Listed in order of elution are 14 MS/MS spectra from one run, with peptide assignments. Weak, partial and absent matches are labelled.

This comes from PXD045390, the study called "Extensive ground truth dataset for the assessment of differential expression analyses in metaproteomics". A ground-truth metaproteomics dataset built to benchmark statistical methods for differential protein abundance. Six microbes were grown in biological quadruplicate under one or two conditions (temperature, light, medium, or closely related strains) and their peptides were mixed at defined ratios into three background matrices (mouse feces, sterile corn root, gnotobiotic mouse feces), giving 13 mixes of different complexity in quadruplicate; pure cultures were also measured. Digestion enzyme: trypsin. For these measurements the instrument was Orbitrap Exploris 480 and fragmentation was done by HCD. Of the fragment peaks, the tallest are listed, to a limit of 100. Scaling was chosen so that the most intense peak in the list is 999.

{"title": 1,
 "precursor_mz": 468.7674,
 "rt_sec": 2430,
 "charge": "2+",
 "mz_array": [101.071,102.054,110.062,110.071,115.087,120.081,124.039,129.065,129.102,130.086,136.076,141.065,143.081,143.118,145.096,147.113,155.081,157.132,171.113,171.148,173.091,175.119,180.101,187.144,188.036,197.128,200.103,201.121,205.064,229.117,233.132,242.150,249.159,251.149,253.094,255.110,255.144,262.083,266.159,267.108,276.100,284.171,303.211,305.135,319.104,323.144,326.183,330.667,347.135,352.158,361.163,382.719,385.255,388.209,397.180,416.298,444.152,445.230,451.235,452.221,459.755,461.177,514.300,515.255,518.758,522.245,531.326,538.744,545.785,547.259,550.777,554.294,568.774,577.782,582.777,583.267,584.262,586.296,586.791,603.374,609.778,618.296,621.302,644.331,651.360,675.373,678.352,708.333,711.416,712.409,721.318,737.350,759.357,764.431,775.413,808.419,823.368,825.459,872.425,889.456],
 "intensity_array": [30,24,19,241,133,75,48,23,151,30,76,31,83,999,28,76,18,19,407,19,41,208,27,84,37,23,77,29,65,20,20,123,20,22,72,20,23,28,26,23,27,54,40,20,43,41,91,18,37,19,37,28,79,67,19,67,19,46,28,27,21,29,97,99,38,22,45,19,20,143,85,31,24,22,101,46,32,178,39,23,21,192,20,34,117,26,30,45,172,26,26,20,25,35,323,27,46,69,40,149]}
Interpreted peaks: 175.119 y1, 385.255 y3, 514.300 y4, 651.360 y5, 326.183 y5 2+, 764.431 y6, 382.719 y6 2+, 173.091 b2, 155.081 b2-H2O, 145.096 a2, 459.755 precursor-H2O 2+, 102.054 imm. E, 110.071 imm. H
Suggested sequence: ATLHEPIR
Conf.: about even, 60%

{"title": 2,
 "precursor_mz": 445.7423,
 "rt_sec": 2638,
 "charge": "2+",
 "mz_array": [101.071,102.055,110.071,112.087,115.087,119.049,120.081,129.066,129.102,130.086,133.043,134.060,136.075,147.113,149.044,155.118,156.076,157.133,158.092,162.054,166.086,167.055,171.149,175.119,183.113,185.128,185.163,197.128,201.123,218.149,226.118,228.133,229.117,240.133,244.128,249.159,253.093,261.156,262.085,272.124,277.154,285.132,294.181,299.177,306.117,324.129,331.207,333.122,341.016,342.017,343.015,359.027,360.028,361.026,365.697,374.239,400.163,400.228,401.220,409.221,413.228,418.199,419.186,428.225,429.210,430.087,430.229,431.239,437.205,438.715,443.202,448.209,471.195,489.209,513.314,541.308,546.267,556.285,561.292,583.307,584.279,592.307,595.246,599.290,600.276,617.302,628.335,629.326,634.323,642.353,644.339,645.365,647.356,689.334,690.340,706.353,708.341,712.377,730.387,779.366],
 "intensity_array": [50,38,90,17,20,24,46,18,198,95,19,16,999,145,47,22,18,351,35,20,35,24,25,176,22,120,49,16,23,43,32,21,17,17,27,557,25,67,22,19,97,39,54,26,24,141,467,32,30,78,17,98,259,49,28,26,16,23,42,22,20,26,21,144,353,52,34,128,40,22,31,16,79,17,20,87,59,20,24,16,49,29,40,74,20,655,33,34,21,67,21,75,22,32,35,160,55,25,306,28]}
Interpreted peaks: 147.113 y1, 261.156 y2, 374.239 y3, 592.307 y5, 706.353 y6, 185.128 b2, 129.102 y1-H2O, 130.086 y1-NH3, 244.128 y2-NH3, 642.353 y6-CH4SO, 689.334 y6-NH3, 157.133 a2
Suggested sequence: ALNM[+15.9949]AINK
Conf.: less likely, 35%
Other candidates: AKGGDKDAK with an M+1 precursor [less likely, 30%]

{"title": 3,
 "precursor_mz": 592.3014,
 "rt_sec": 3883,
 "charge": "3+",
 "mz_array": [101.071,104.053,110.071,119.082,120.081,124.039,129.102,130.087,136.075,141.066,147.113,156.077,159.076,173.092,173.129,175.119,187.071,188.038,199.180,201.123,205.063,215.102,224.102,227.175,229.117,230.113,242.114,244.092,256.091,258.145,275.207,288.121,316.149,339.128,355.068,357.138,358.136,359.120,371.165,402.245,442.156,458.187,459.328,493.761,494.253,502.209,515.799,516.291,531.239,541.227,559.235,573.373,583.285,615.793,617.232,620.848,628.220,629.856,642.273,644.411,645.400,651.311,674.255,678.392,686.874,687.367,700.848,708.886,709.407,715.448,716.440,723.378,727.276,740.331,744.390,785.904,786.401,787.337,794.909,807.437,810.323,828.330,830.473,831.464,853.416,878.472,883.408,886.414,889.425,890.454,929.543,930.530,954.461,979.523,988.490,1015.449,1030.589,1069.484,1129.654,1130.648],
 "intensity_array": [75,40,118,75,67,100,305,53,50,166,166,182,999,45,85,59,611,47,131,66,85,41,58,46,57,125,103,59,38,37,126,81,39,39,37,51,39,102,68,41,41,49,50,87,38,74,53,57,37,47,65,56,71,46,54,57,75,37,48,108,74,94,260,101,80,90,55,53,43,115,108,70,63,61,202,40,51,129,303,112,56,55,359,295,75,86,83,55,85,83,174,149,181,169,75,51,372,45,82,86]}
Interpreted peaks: 147.113 y1, 275.207 y2, 459.328 y4, 573.373 y5, 644.411 y6, 715.448 y7, 830.473 y8, 929.543 y9, 1030.589 y10, 515.799 y10 2+, 1129.654 y11, 686.874 y13 2+, 744.390 y14 2+, 794.909 y15 2+, 187.071 b2, 288.121 b3, 129.102 y1-H2O, 130.087 y1-NH3, 620.848 y12-NH3 2+, 785.904 y15-H2O 2+, 786.401 y15-NH3 2+, 628.220 b6-H2O, 828.330 b8-H2O, 159.076 a2, 173.092 int(AT), 173.129 int(VT-CO), 201.123 int(VT), 215.102 int(VD), 244.092 int(DQ), 316.149 int(TVD), 359.120 int(N[+0.9840]DQ), 458.187 int(N[+0.9840]DQV), 101.071 imm. Q
Suggested sequence: DATN[+0.9840]DQVTVDAANAIKK
Conf.: more likely than not, 80%
Other candidates: DATNDQ[+0.9840]VTVDAANAIKK [less likely, 15%]

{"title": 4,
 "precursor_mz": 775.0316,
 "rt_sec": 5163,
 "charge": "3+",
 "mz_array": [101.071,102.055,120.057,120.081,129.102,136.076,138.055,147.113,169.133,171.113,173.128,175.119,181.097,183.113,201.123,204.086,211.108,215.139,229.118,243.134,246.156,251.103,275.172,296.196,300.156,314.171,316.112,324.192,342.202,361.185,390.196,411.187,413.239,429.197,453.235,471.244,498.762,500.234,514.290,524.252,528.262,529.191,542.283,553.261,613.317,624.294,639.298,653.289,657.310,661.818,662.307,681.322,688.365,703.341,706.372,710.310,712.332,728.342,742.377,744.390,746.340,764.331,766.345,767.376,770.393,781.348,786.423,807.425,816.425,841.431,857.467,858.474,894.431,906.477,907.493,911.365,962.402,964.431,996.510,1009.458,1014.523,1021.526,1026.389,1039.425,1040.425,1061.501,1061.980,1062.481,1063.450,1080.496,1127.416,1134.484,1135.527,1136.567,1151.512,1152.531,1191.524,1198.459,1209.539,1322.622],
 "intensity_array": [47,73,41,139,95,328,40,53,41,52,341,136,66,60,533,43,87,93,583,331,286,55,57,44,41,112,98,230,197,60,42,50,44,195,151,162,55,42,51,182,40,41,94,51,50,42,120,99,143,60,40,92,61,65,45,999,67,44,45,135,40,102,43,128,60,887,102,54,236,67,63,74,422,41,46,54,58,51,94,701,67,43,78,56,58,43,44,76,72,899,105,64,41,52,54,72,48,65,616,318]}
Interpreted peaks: 147.113 y1, 275.172 y2, 390.196 y3, 553.261 y4, 624.294 y5, 681.322 y6, 1039.425 y9, 1061.501 y18 2+, 201.123 b2, 807.425 b7, 906.477 b8, 129.102 y1-H2O, 183.113 b2-H2O, 173.128 a2, 101.071 imm. Q, 102.055 imm. E, 120.081 imm. F, 136.076 imm. Y, 1040.425 y9 13C
Suggested sequence: SLYSDKLVTFEDDQGAYDQK with an M+1 precursor
Conf.: highly likely, 90%
Modified residues: none
Explained intensity: 16%
Order not shown by the fragments: S1-L2, Y3-L7, T9-E11, D12-Q14

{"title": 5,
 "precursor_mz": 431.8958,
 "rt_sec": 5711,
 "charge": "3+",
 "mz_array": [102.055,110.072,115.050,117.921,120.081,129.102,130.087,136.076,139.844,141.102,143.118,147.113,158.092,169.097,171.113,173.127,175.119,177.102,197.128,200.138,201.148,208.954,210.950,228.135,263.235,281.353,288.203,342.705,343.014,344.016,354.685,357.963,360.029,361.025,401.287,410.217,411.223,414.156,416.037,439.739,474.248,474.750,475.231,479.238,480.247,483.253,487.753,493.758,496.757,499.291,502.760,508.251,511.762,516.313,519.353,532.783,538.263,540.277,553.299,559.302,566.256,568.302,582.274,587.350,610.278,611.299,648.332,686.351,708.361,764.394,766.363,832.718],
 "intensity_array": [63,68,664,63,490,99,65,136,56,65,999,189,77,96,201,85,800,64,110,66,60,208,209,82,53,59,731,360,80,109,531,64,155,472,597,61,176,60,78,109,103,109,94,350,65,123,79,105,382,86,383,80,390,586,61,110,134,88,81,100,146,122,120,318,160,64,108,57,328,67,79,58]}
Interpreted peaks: 175.119 y1, 288.203 y2, 401.287 y3, 201.148 y3 2+, 540.277 y4, 708.361 y6, 354.685 y6 2+, 411.223 y7 2+, 439.739 y8 2+, 483.253 y9 2+, 115.050 b2, 228.135 b3, 158.092 y1-NH3, 474.248 y9-H2O 2+, 568.302 b7-H2O, 200.138 a3, 474.750 y9-H2O 2+ 13C
Suggested sequence: GGITSGIPADLIR, carrying an aluminium ion in place of three protons (+23.958 Da) at an undetermined site
Conf.: highly likely, 90%

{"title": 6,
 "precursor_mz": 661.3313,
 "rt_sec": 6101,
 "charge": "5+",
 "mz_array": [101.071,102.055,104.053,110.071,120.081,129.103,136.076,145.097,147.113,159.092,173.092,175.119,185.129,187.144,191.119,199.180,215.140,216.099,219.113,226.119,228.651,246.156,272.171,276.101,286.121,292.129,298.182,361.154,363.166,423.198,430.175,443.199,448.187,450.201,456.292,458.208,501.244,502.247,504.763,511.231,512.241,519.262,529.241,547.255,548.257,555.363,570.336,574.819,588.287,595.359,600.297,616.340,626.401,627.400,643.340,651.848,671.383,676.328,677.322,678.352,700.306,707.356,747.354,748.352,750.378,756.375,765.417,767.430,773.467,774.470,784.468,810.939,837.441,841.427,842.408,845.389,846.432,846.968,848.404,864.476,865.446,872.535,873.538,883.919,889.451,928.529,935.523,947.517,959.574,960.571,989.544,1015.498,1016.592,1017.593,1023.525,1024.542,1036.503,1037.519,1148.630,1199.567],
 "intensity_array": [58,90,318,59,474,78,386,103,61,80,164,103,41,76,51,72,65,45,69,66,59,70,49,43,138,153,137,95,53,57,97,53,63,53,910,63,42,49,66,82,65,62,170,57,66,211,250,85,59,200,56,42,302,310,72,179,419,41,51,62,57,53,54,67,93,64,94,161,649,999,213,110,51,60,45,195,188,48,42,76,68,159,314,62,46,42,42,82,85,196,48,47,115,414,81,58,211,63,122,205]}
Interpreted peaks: 175.119 y1, 246.156 y2, 292.129 b3, 363.166 b4, 450.201 b5, 547.255 b6, 889.451 b9, 1036.503 b10, 1199.567 b11, 600.297 b11 2+, 707.356 b13 2+, 529.241 b6-H2O, 102.055 imm. E, 104.053 imm. M, 120.081 imm. F, 136.076 imm. Y, 548.257 b6 13C
Suggested sequence: SGFASPVKDFYLTN[+0.9840]PIARASAVMAEC[+57.0215]SALAR with an M+1 precursor
Conf.: about even, 45%
Other candidates: SGFASPVKDFYLTNPIARASAVMAEC[+57.0215]SALAR with an M+2 precursor [less likely, 5%]

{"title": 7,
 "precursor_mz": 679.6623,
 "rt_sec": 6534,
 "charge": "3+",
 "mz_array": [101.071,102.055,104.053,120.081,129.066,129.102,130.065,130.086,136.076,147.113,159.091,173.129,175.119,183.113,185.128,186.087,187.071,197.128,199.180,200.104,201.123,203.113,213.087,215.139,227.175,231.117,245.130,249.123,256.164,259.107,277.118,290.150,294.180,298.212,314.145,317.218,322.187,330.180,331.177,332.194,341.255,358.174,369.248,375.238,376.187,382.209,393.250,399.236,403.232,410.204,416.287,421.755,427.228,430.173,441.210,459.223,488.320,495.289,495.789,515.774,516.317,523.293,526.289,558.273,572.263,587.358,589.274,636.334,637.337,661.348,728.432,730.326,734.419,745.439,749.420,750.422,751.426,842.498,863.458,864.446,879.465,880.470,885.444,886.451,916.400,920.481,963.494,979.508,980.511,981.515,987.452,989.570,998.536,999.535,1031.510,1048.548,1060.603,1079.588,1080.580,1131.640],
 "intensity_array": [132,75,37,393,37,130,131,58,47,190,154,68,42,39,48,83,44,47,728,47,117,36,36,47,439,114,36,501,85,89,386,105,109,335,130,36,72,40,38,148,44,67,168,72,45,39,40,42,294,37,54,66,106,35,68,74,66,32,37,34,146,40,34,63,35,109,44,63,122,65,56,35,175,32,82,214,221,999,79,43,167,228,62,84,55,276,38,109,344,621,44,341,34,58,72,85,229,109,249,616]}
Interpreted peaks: 147.113 y1, 332.194 y3, 403.232 y4, 516.317 y5, 587.358 y6, 294.180 y6 2+, 734.419 y7, 863.458 y8, 920.481 y9, 1048.548 y10, 129.066 b2, 186.087 b3, 314.145 b4, 427.228 b5, 558.273 b6, 730.326 b8, 916.400 b9, 987.452 b10, 129.102 y1-H2O, 130.086 y1-NH3, 1031.510 y10-NH3, 515.774 y10-H2O 2+, 410.204 b5-NH3, 101.071 a2, 399.236 a5, 256.164 int(ALA), 430.173 int(GDWA), 102.055 imm. E, 104.053 imm. M, 120.081 imm. F, 159.091 imm. W
Suggested sequence: AGGQIMGDWAQGEFALAGQK with an M+2 precursor
Conf.: almost certain, 99%
Modified residues: none
Explained intensity: 26%
Order not shown by the fragments: A1-G2, G7-D8, G18-Q19

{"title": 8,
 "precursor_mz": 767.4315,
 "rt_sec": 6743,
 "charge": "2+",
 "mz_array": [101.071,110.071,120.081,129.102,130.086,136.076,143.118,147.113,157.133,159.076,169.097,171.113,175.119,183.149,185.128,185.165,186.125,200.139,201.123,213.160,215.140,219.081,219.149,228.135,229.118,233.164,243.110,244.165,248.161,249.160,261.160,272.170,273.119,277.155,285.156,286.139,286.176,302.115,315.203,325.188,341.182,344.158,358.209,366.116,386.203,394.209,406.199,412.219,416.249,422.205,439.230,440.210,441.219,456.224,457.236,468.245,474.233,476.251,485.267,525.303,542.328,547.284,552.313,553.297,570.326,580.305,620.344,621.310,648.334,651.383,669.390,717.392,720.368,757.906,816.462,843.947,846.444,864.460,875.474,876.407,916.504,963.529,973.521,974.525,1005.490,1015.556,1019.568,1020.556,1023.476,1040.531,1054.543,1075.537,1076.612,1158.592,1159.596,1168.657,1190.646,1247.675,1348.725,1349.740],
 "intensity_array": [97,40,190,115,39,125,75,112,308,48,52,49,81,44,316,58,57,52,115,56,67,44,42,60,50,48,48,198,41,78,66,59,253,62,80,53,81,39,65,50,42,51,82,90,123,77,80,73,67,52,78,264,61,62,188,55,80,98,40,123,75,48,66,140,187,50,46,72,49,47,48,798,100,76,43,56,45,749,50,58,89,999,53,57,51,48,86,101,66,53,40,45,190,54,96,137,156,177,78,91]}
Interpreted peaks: 147.113 y1, 244.165 y2, 315.203 y3, 416.249 y4, 620.344 y6, 717.392 y7, 864.460 y8, 963.529 y9, 1076.612 y10, 1190.646 y11, 1247.675 y12, 1348.725 y13, 185.128 b2, 286.176 b3, 457.236 b5, 570.326 b6, 669.390 b7, 816.462 b8, 129.102 y1-H2O, 130.086 y1-NH3, 846.444 y8-H2O, 325.188 b4-H2O, 439.230 b5-H2O, 440.210 b5-NH3, 552.313 b6-H2O, 553.297 b6-NH3, 651.383 b7-H2O, 157.133 a2, 542.328 a6, 159.076 int(TG), 169.097 int(AP), 185.165 int(IV-CO), 200.139 int(NI-CO), 213.160 int(IV), 215.140 int(LT), 228.135 int(NI), 273.119 int(TGN), 285.156 int(GNI), 386.203 int(LTGN), 474.233 int(PGFTA), 120.081 imm. F, 1349.740 y13 13C
Suggested sequence: ALTGNIVFPGFTAPK with an M+1 precursor
Conf.: almost certain, 99%
Modified residues: none
Explained intensity: 64%
Order not shown by the fragments: A1-L2, G10-F11

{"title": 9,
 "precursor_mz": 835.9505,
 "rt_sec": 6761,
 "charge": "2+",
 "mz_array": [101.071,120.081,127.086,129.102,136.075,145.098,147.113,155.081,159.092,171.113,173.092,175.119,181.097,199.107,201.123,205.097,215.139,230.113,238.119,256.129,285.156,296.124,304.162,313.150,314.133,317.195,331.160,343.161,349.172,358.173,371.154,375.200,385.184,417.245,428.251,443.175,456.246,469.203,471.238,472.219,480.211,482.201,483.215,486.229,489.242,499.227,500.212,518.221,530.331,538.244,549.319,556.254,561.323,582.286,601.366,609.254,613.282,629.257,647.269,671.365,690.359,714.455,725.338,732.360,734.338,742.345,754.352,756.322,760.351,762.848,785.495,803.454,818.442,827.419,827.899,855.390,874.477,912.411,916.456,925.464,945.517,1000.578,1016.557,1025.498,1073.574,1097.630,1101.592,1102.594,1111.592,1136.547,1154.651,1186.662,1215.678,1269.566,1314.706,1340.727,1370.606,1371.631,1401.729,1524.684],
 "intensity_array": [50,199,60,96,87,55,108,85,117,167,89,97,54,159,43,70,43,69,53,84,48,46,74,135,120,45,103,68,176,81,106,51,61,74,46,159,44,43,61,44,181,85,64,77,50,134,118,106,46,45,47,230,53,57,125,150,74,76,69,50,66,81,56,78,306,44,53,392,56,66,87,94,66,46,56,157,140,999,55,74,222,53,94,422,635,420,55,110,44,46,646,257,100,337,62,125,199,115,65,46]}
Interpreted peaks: 175.119 y1, 304.162 y2, 417.245 y3, 530.331 y4, 601.366 y5, 714.455 y6, 1000.578 y9, 1097.630 y10, 549.319 y10 2+, 1154.651 y11, 1340.727 y12, 173.092 b2, 230.113 b3, 331.160 b4, 155.081 b2-H2O, 313.150 b4-H2O, 499.227 b5-H2O, 556.254 b6-H2O, 145.098 a2, 101.071 imm. Q, 159.092 imm. W
Suggested sequence: TAGTWGPSQAIALIER
Conf.: almost certain, 99%
Modified residues: none
Explained intensity: 23%
Termini: one end was not made by the enzyme
Order not shown by the fragments: T1-A2, S8-A10

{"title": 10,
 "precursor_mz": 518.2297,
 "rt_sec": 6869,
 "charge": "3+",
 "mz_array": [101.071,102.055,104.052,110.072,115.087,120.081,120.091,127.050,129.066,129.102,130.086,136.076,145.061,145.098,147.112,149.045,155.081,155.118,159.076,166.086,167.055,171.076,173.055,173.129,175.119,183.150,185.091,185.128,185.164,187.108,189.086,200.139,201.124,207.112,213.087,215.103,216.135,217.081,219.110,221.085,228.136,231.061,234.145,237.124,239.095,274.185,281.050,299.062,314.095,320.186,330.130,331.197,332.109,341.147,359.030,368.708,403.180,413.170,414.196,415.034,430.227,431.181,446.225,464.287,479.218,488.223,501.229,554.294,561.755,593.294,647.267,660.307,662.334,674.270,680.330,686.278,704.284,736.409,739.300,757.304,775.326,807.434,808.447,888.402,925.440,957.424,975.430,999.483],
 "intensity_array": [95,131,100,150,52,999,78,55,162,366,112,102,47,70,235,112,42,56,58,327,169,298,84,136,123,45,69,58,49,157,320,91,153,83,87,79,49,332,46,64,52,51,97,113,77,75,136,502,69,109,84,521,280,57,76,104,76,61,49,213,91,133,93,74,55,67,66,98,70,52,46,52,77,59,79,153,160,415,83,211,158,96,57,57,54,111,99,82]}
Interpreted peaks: no ion series assigned
Suggested sequence: no confident match

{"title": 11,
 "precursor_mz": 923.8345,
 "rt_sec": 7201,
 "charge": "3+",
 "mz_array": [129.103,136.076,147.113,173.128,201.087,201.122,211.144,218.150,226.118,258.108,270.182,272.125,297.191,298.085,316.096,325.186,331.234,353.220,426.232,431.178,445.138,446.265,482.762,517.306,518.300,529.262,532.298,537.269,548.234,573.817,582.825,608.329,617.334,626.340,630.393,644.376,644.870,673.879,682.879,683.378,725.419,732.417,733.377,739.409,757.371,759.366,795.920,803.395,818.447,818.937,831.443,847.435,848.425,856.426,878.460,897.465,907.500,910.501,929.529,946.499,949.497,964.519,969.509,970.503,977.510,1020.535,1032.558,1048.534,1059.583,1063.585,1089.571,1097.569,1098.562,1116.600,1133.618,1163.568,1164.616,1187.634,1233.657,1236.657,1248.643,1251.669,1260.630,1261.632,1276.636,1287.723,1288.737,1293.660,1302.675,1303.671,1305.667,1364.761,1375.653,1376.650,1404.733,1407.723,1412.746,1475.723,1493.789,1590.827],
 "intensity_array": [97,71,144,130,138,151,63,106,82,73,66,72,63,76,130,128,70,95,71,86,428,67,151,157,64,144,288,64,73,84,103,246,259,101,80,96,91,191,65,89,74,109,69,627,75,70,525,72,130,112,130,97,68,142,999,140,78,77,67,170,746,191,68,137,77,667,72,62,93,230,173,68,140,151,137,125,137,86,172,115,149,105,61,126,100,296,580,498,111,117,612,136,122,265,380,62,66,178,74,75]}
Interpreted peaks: 147.113 y1, 218.150 y2, 331.234 y3, 446.265 y4, 878.460 y8, 949.497 y9, 1020.535 y10, 1133.618 y11, 1248.643 y12, 1305.667 y13, 1404.733 y14, 201.122 b2, 739.409 b7, 907.500 b9, 964.519 b10, 482.762 b10 2+, 1063.585 b11, 532.298 b11 2+, 582.825 b12 2+, 1251.669 b13, 626.340 b13 2+, 1364.761 b14, 682.879 b14 2+, 732.417 b15 2+, 818.447 b17 2+, 910.501 b19 2+, 129.103 y1-H2O, 1116.600 y11-NH3, 946.499 b10-H2O, 573.817 b12-H2O 2+, 1233.657 b13-H2O, 617.334 b13-H2O 2+, 673.879 b14-H2O 2+, 1302.675 b27-H2O 2+, 173.128 a2, 211.144 int(PL), 226.118 int(PAG), 270.182 int(IVG), 272.125 int(VGD), 325.186 int(PAGV), 353.220 int(LAAP), 426.232 int(PAGVT), 548.234 int(PTYAD), 136.076 imm. Y, 683.378 b14 2+ 13C
Suggested sequence: SLRGDPLPAGVTSIVGDLAAPTYADLAK with an M+1 precursor
Conf.: almost certain, 99%
Modified residues: none
Explained intensity: 54%
Order not shown by the fragments: S1-L2, R3-L7, P8-A9, P21-A24

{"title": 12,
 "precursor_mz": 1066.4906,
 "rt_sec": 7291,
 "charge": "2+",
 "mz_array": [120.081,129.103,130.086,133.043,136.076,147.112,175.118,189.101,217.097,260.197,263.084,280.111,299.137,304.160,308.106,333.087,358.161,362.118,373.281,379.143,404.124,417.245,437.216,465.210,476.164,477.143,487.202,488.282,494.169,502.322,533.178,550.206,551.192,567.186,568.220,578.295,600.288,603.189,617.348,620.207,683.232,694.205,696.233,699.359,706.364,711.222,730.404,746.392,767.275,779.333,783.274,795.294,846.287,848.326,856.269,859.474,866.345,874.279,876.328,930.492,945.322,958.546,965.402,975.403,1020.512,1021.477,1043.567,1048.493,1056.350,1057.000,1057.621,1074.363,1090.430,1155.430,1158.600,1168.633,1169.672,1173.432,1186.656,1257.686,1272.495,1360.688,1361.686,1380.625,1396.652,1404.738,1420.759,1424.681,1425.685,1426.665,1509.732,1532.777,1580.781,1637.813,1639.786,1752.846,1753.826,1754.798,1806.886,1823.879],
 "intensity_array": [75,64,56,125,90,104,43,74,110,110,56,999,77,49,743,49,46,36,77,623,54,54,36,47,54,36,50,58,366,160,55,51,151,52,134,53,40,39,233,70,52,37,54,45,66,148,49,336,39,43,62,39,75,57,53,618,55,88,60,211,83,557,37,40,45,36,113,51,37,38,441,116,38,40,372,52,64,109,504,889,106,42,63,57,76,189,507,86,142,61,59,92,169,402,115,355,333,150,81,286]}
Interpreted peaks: 147.112 y1, 260.197 y2, 373.281 y3, 502.322 y4, 617.348 y5, 746.392 y6, 859.474 y7, 958.546 y8, 1057.621 y9, 1186.656 y10, 1257.686 y11, 1420.759 y12, 1580.781 y13, 1637.813 y14, 1752.846 y15, 1823.879 y16, 308.106 b2, 379.143 b3, 494.169 b4, 551.192 b5, 711.222 b6, 874.279 b7, 945.322 b8, 1074.363 b9, 1173.432 b10, 1272.495 b11, 129.103 y1-H2O, 130.086 y1-NH3, 1168.633 y10-H2O, 476.164 b4-H2O, 533.178 b5-H2O, 856.269 b7-H2O, 1056.350 b9-H2O, 1155.430 b10-H2O, 133.043 a1, 280.111 a2, 683.232 a6, 846.287 a7, 333.087 int(DGC[+57.0215]), 358.161 int(LED), 404.124 int(ADGC[+57.0215]), 487.202 int(LEDE), 120.081 imm. F, 136.076 imm. Y
Suggested sequence: C[+57.0215]FADGC[+57.0215]YAEVVLEDELLK with an M+1 precursor
Conf.: almost certain, 99%
Modified residues: carbamidomethylation on C1 and carbamidomethylation on C6
Explained intensity: 70%
Order not shown by the fragments: C1-F2

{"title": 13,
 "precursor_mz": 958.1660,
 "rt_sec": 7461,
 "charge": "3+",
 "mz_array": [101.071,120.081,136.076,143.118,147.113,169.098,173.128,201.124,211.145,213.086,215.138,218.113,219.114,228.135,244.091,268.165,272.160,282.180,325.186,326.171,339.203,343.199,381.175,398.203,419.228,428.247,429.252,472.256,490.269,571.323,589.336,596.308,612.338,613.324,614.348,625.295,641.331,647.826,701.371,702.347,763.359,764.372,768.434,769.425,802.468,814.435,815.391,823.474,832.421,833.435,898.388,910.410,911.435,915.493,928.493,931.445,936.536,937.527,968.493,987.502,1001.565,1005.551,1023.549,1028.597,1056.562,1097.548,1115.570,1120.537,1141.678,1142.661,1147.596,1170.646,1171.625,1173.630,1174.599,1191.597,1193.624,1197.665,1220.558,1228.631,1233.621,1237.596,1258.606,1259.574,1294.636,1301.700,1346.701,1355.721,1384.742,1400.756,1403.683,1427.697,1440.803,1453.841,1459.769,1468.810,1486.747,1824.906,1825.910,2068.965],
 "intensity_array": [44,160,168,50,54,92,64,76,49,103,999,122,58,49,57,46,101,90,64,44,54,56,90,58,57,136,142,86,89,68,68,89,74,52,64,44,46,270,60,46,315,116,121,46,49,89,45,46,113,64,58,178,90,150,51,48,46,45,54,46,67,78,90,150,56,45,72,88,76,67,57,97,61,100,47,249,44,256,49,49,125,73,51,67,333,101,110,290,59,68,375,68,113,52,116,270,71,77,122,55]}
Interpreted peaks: 215.138 y2, 343.199 y3, 612.338 y6, 768.434 y7, 915.493 y8, 1028.597 y9, 1141.678 y10, 1384.742 y12, 201.124 b2, 272.160 b3, 419.228 b4, 490.269 b5, 589.336 b6, 832.421 b8, 1258.606 b12, 325.186 y3-H2O, 326.171 y3-NH3, 472.256 b5-H2O, 571.323 b6-H2O, 815.391 b8-NH3, 173.128 a2, 398.203 int(PTAQ), 101.071 imm. Q, 120.081 imm. F
Suggested sequence: TVAFAVNEPDDVDINEILFRPTAQPV with an M+2 precursor
Conf.: highly likely, 95%
Modified residues: none
Explained intensity: 28%
Order not shown by the fragments: T1-V2, N7-E8, P9-V12, D13-I14, N15-E16, P21-A23, P25-V26

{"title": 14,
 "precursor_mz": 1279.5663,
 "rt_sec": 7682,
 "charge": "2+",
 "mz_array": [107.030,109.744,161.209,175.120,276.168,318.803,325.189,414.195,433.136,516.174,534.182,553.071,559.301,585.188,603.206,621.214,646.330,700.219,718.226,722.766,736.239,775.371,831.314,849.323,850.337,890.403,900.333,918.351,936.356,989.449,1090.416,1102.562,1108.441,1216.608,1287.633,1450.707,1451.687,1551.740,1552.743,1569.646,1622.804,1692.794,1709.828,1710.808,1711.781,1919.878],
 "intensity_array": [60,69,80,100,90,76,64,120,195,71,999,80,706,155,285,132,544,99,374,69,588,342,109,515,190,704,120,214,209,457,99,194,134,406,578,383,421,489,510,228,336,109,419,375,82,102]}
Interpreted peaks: 175.120 y1, 276.168 y2, 559.301 y4, 646.330 y5, 775.371 y6, 890.403 y7, 989.449 y8, 1102.562 y9, 1216.608 y10, 1287.633 y11, 1450.707 y12, 1551.740 y13, 1622.804 y14, 1709.828 y15, 433.136 b4, 534.182 b5, 621.214 b6, 736.239 b7, 849.323 b8, 936.356 b9, 1108.441 b11, 1569.646 b15, 1692.794 y15-NH3, 1919.878 y17-H2O, 516.174 b5-H2O, 603.206 b6-H2O, 718.226 b7-H2O, 831.314 b8-H2O, 918.351 b9-H2O, 1090.416 b11-H2O, 1552.743 y13 13C
Suggested sequence: YD[-18.0106]GDTSDLSATYANLVDESPWTR
Conf.: about even, 40%
Other candidates: YDGD[-18.0106]TSDLSATYANLVDESPWTR [about even, 40%]; YDGDT[-18.0106]SDLSATYANLVDESPWTR [less likely, 5%]